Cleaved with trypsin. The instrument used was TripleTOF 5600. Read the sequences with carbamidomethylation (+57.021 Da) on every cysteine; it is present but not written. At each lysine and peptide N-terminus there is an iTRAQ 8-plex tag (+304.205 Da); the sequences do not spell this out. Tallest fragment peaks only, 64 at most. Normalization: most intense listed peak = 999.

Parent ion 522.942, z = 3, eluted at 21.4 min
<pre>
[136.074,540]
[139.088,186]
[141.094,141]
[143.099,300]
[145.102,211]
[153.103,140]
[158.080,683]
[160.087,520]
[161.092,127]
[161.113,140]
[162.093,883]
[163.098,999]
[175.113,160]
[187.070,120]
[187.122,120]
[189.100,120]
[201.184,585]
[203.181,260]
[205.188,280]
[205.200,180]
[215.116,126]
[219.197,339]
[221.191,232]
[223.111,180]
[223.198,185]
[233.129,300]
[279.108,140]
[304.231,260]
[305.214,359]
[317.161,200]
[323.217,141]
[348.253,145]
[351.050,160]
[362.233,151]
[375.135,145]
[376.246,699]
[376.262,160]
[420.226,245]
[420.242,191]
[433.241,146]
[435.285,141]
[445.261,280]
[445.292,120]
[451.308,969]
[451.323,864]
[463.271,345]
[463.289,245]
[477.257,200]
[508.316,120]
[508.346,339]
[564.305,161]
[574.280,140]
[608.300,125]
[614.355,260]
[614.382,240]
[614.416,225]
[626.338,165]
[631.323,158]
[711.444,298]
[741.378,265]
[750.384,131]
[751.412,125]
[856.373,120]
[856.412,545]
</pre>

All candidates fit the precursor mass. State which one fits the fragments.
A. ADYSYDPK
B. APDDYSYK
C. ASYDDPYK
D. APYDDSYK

Final answer: C, ASYDDPYK. Count of matched b and y ions: 3 for A, 3 for B, 8 for C and 3 for D.

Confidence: 99%
Peak annotations: 451.323: y(1); 376.246: b(1); 856.412: b(5); 136.074: immonium Y; 305.214: whole tag; 711.444: y(3); 741.378: b(4); 463.289: b(2); 614.382: y(2); 626.338: b(3); 348.253: a(1); 435.285: a(2)